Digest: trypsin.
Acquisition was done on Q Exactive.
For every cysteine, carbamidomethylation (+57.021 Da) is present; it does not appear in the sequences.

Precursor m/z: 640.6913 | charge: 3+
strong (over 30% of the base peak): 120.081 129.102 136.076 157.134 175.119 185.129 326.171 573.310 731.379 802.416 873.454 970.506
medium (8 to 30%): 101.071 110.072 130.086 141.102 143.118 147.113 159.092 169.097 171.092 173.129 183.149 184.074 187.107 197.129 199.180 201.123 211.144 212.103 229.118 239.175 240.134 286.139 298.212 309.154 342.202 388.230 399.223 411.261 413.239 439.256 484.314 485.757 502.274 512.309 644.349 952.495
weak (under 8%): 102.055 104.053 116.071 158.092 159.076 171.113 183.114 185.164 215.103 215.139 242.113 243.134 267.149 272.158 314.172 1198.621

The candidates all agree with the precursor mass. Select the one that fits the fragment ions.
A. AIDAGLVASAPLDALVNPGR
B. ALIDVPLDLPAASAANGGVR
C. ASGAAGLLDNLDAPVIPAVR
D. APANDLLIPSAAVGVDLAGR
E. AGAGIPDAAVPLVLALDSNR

Selected: B, ALIDVPLDLPAASAANGGVR.

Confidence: 99%
Interpreted peaks:
PA-CO internal	141.102
a2	157.134
y1-NH3	158.092
AS internal	159.076
PA internal	169.097
y1	175.119
PL-CO internal	183.149
b2	185.129
DV-CO internal	187.107
VP internal	197.129
ID-CO internal	201.123
PL internal	211.144
DV internal	215.103
ID internal	229.118
PAA internal	240.134
b3	298.212
PLD internal	326.171
LID internal	342.202
y4	388.230
b4	413.239
PLDL internal	439.256
a5	484.314
y11++	485.757
y5	502.274
b5	512.309
y6	573.310
y7	644.349
y8	731.379
y9	802.416
y10	873.454
y11-H2O	952.495
y11	970.506
y13	1198.621